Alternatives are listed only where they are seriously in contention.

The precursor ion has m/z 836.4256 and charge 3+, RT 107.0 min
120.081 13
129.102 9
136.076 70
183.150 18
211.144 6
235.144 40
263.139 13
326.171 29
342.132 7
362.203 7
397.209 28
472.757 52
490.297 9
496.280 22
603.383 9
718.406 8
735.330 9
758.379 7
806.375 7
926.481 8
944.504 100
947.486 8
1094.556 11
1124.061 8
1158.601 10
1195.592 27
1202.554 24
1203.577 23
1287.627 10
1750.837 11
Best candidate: VYPLDAVFDSLEDVPEDIKTNK
Confidence: 90%
Modified residues: none; Chemical formula: C113H175N25O39; Theoretical neutral mass: 2506.2479 Da; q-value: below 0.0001; Protein's organism: Solanum lycopersicum; Precursor neutral mass: 2506.255 Da
Fragment matches:
  120.081 Imm-F
  129.102 y1-H2O
  136.076 Imm-Y
  183.150 int. PL-CO
  211.144 int. PL
  235.144 a2
  263.139 b2
  326.171 int. PLD
  342.132 int. PED
  362.203 y3
  397.209 int. PLDA
  472.757 y8(2+)
  490.297 y4
  496.280 int. PLDAV
  603.383 y5
  718.406 y6
  926.481 y8-H2O
  944.504 y8
  1124.061 b20(2+)
  1158.601 y10
  1195.592 y21-H2O(2+)
  1287.627 y11

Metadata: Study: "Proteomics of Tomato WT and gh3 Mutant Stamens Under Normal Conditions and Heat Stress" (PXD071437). The biological source of the sample is Solanum lycopersicum. Sample details: strain: Micro-Tom; material: stamens from 10 mm floral buds. Cleaved with trypsin. Measured on Q Exactive.